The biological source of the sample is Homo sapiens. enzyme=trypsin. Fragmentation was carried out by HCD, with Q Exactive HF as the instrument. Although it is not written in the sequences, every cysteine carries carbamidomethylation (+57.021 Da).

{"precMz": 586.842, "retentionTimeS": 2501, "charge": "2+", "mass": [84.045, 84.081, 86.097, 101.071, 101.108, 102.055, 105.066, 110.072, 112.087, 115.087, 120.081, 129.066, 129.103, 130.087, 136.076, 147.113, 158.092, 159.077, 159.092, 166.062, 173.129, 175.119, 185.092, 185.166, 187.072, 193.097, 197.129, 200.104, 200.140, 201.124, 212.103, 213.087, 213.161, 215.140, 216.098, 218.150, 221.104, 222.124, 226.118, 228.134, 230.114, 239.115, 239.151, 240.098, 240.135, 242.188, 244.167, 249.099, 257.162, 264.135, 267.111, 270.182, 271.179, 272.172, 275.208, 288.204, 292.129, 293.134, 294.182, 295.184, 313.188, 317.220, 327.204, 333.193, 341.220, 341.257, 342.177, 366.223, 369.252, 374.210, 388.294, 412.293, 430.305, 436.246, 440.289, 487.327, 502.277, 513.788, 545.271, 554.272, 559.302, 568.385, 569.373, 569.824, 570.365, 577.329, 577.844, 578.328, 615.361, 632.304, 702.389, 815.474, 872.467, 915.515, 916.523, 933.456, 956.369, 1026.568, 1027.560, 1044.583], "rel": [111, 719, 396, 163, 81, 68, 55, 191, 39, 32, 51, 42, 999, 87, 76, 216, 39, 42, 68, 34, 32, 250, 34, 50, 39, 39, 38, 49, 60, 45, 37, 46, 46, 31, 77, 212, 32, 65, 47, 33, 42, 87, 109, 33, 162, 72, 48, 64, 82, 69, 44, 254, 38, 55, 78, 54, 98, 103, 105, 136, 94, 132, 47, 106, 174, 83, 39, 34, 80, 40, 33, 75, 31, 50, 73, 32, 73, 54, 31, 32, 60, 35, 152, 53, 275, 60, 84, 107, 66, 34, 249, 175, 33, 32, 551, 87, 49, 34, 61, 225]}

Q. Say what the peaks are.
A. 84.05 is imm Q-NH3; 84.08 is imm K-NH3; 86.10 is imm L/I; 101.07 is imm Q; 101.11 is a1; 112.09 is imm R-NH3; 158.09 is y1-NH3; 175.12 is y1; 239.15 is b2-H2O; 240.14 is b2-NH3; 257.16 is b2; 313.19 is LQA internal; 327.20 is b6-H2O^2; 374.21 is y3; 502.28 is y4; 513.79 is y9-H2O^2; 577.84 is precursor-H2O^2; 578.33 is precursor-NH3^2; 615.36 is y5; 702.39 is y6; 815.47 is y7; 916.52 is y8; 1026.57 is y9-H2O; 1027.56 is y9-NH3; 1044.58 is y9

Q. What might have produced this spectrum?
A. KQTLSLQAQR
Match probability: 0.99